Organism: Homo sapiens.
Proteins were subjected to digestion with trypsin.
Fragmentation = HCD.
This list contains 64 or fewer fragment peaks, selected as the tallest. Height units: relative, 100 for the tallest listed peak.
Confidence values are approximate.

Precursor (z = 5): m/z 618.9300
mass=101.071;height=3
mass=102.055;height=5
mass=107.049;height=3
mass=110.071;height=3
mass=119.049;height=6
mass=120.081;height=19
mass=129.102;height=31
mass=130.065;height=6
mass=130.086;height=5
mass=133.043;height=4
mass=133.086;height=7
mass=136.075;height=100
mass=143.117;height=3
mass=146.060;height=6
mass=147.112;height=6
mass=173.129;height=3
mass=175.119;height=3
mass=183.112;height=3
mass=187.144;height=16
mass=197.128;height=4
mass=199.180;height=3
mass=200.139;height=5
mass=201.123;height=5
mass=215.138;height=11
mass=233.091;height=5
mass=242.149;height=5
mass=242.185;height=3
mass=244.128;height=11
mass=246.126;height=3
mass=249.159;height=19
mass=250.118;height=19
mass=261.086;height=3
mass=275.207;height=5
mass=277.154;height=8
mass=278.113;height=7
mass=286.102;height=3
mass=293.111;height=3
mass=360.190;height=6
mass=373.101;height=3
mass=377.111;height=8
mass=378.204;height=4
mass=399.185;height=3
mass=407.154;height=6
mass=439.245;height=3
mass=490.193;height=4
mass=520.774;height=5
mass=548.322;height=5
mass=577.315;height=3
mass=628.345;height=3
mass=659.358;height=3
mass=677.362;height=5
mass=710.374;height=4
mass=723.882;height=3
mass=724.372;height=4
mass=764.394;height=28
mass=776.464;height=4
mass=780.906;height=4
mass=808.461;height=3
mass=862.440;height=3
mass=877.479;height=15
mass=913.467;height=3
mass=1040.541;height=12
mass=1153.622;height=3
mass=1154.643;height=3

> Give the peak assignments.
y1 +K (147.112), y2 +K (275.207), y4 +C[Carbamidomethyl]L (548.322), y5 +E (677.362), y6 +S (764.394), y7 +I (877.479), y7^2 (439.245), y8 +Y (1040.541), y8^2 (520.774), y9 +L (1153.622), y9^2 (577.315), b2 +NY (278.113), b3 +E (407.154), b13^2 (780.906), b14^2 +Y (862.440), y1-H2O (129.102), y1-NH3 (130.086), y5-H2O (659.358), b2-NH3 (261.086), a2 (250.118), int(IS-CO) (173.129), int(IS-H2O) (183.112), int(TL-CO) (187.144), int(TL-H2O) (197.128), int(IS) (201.123), int(TL) (215.138), int(IK) (242.185), int(IY-CO) (249.159), int(IY) (277.154), int(YE) (293.111), int(YIT-H2O) (360.190), int(SEC[Carbamidomethyl]) (377.111), int(YIT) (378.204), int(ISEC[Carbamidomethyl]) (490.193), Imm-E (102.055), Imm-C(cam) (133.043), Imm-Y (136.075)

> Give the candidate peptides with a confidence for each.
NYEIKNEADRTLIYITLYISEC[Carbamidomethyl]LKK (0.99)

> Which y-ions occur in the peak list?
y1, y2, y4, y5, y6, y7, y8 and y9.

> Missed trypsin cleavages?
No cut occurred after K5, R10 and K24, so the count is 3.

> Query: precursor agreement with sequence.
Calculated m/z 618.9294 implies an error of +0.9 ppm.